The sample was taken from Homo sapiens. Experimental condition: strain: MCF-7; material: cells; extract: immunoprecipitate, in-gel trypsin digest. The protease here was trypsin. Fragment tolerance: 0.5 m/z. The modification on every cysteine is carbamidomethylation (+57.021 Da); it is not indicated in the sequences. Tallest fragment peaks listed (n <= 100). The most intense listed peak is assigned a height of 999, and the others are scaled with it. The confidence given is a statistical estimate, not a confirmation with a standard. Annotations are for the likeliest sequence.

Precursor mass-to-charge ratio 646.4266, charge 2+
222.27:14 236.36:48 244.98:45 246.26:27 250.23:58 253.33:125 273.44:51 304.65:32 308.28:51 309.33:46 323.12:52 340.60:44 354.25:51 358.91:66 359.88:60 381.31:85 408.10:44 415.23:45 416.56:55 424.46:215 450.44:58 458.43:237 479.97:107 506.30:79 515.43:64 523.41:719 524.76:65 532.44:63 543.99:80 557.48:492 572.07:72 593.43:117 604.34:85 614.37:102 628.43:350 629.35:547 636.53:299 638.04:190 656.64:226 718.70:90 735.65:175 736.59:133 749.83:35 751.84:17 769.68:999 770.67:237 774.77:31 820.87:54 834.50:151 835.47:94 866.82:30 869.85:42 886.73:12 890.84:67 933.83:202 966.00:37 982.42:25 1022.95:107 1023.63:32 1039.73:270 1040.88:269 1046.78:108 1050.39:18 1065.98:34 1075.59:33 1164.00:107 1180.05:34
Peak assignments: 246.26 [y2], 253.33 [b2], 424.46 [b4], 458.43 [y4], 506.30 [b5-NH3], 523.41 [b5], 557.48 [y5], 636.53 [b6], 656.64 [y6], 735.65 [b7], 769.68 [y7], 770.67 [y7 M+1], 933.83 [b9], 1039.73 [y10], 1046.78 [b10]
Proposed peptide: (+26.02)-LLGNVLVVVLAR [0.90]
Error: -0.1 ppm
Backbone bonds with an ion: 8 of 11
Observed mass: 1290.839 Da